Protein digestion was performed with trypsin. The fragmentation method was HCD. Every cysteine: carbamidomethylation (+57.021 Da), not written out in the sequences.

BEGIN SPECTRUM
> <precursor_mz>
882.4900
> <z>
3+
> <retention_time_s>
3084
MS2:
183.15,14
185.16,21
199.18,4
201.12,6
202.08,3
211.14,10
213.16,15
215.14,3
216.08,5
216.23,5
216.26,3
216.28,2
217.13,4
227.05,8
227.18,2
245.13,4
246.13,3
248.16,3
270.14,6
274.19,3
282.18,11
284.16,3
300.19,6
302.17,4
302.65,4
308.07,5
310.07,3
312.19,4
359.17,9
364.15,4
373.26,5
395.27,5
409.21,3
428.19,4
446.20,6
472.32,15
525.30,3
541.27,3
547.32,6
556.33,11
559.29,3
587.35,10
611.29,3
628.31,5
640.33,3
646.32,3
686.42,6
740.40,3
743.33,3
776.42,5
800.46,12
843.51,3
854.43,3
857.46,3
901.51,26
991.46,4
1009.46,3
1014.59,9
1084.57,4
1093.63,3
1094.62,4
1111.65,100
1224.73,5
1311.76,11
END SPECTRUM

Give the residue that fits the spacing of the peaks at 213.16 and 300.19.
The residue matching the gap of 87.03 is serine (S), residue mass 87.03.

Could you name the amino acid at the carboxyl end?
R, that is, arginine.

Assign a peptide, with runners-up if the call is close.
LVSITFDPFNSLSLPLTNVDVVVR [99%]

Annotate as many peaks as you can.
y2 274.19
y3 373.26
y4 472.32
y5 587.35
y6 686.42
y7 800.46
y8 901.51
y9 1014.59
y10 1111.65
y10^2 556.33
y11 1224.73
y12 1311.76
b2 213.16
b3 300.19
b7 776.42
y10-H2O 1093.63
y10-NH3 1094.62
y10-H2O^2 547.32
b3-H2O 282.18
b4-H2O 395.27
a2 185.16
int(LP-CO) 183.15
int(SI) 201.12
int(NS) 202.08
int(LP) 211.14
int(IT) 215.14
int(PF-CO) 217.13
int(PF) 245.13
int(SIT-H2O) 284.16
int(SIT) 302.17
int(PLT) 312.19
int(PFN) 359.17
int(TFD) 364.15
int(PFNS) 446.20
int(PLTNV) 525.30
int(PFNSL) 559.29
int(PLTNVD) 640.33
int(PFNSLS) 646.32